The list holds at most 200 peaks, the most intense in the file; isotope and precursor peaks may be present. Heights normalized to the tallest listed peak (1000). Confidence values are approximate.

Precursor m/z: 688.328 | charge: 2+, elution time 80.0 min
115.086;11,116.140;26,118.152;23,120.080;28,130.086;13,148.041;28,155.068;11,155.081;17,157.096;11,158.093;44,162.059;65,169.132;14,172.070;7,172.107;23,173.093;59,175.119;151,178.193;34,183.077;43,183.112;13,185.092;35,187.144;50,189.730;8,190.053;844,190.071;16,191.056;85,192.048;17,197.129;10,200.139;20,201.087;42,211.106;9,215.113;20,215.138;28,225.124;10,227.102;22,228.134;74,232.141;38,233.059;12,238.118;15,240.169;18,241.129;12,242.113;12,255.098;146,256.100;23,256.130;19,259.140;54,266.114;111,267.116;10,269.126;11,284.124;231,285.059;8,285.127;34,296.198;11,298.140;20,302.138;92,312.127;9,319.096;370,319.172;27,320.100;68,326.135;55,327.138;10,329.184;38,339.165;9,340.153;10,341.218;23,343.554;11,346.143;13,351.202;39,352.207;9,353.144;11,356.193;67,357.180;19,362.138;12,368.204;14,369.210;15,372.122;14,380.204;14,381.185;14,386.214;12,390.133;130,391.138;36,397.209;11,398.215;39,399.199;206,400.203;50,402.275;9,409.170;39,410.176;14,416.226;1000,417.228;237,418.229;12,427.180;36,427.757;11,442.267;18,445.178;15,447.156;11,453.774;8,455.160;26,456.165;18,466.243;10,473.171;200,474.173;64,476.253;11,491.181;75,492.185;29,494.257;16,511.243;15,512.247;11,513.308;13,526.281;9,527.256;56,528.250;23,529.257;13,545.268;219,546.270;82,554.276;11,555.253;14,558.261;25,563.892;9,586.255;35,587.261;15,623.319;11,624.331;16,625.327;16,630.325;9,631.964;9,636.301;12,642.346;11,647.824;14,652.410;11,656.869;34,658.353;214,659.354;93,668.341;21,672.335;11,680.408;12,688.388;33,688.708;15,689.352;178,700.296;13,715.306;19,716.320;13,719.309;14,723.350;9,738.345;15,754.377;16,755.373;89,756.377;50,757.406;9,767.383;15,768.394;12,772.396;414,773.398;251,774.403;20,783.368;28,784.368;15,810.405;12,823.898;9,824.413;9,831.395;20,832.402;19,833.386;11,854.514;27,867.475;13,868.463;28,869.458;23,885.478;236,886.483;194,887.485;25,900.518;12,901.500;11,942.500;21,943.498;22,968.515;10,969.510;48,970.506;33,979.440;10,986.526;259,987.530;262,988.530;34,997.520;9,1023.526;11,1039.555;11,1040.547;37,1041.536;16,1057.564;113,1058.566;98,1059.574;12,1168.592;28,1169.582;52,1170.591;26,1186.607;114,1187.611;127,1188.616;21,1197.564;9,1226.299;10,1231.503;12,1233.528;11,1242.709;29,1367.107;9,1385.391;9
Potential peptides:
#1 [+42.0106]-M[+15.9949]EATLNLEPSGR - 0.99
Mods: acetylation on the N-terminus and oxidation on M1
Elemental formula: C56H94N16O22S
Calculated mass: 1374.6449 Da
From protein: Acyl-coenzyme A thioesterase 1 (Acot1, O55137)
Species: Mus musculus
Observed mass: 1374.641 Da
Ion assignments: 175.119 = y1; 232.141 = y2; 319.172 = y3; 416.226 = y4; 545.268 = y5; 658.353 = y6; 772.396 = y7; 885.478 = y8; 986.526 = y9; 1057.564 = y10; 1186.607 = y11; 190.053 = b1; 319.096 = b2; 390.133 = b3; 491.181 = b4; 831.395 = b7; 158.093 = y1-NH3; 215.113 = y2-NH3; 398.215 = y4-H2O; 399.199 = y4-NH3; 527.256 = y5-H2O; 755.373 = y7-NH3; 867.475 = y8-H2O; 968.515 = y9-H2O; 1039.555 = y10-H2O; 1040.547 = y10-NH3; 1168.592 = y11-H2O; 1169.582 = y11-NH3; 255.098 = b2-CH4SO; 326.135 = b3-CH4SO; 372.122 = b3-H2O; 427.180 = b4-CH4SO; 473.171 = b4-H2O; 586.255 = b5-H2O; 700.296 = b6-H2O; 162.059 = a1; 362.138 = a3; 155.081 = internal AT-H2O; 157.096 = internal PS-CO; 173.093 = internal AT; 183.077 = internal EA-H2O; 185.092 = internal PS; 187.144 = internal TL-CO; 197.129 = internal TL-H2O; 200.139 = internal LN-CO; 201.087 = internal EA; 215.138 = internal TL; 227.102 = internal EP; 228.134 = internal LN; 242.113 = internal PSG; 284.124 = internal EAT-H2O; 302.138 = internal EAT; 329.184 = internal TLN; 339.165 = internal NLE-H2O; 341.218 = internal LNL; 357.180 = internal NLE; 442.267 = internal TLNL; 191.056 = b1 13C; 256.100 = b2-CH4SO 13C; 285.127 = internal EAT-H2O 13C; 320.100 = b2 13C; 327.138 = b3-CH4SO 13C; 391.138 = b3 13C; 400.203 = y4-NH3 13C; 417.228 = y4 13C; 418.229 = y4 13C2; 474.173 = b4-H2O 13C; 492.185 = b4 13C; 546.270 = y5 13C; 587.261 = b5-H2O 13C; 659.354 = y6 13C; 756.377 = y7-NH3 13C; 773.398 = y7 13C; 774.403 = y7 13C2; 832.402 = b7 13C; 886.483 = y8 13C; 887.485 = y8 13C2; 987.530 = y9 13C; 988.530 = y9 13C2; 1058.566 = y10 13C; 1059.574 = y10 13C2; 1170.591 = y11-NH3 13C; 1187.611 = y11 13C; 1188.616 = y11 13C2

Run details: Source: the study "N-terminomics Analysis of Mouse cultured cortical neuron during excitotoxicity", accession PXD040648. Derived from Mus musculus. Experimental condition: strain: C57BL/6; material: primary cortical neurons (embryonic, 7 days in vitro); medium: neurobasal medium with B27; extract: N-terminal peptide enrichment (TAILS); fraction: fraction 1. Cleaved with trypsin. Instrument: LTQ Orbitrap; fragmentation: HCD.